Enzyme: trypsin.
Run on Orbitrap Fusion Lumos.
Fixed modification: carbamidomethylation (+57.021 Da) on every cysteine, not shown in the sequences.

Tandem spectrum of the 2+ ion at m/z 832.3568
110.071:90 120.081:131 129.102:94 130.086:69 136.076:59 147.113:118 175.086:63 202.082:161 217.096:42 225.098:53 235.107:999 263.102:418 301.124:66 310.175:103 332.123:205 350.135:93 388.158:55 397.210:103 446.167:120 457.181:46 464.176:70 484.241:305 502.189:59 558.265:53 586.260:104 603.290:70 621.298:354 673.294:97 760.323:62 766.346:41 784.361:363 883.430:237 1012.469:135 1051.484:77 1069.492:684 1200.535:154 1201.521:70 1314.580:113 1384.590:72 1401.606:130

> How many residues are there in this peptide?
Number of residues: 14.

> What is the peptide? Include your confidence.
DFSNMGEVYHSSYK [near certain, 99%]

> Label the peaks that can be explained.
| m/z | ion |
|---|---|
| 235.107 | a2 |
| 1069.492 | y9 |
| 263.102 | b2 |
| 784.361 | y6 |
| 621.298 | y5 |
| 484.241 | y4 |
| 883.430 | y7 |
| 332.123 | b3-H2O |
| 202.082 | int SN |
| 1200.535 | y10 |
| 1012.469 | y8 |
| 120.081 | immonium F |
| 1401.606 | y12 |
| 446.167 | b4-H2O |
| 147.113 | y1 |
| 1314.580 | y11 |
| 310.175 | y2 |
| 397.210 | y3 |
| 129.102 | y1-H2O |
| 350.135 | b3 |
| 110.071 | immonium H |
| 1051.484 | y9-H2O |
| 1384.590 | y12-NH3 |
| 603.290 | y5-H2O |
| 464.176 | b4 |
| 130.086 | y1-NH3 |
| 136.076 | immonium Y |
| 388.158 | int YHS |
| 225.098 | int HS |
| 766.346 | y6-H2O |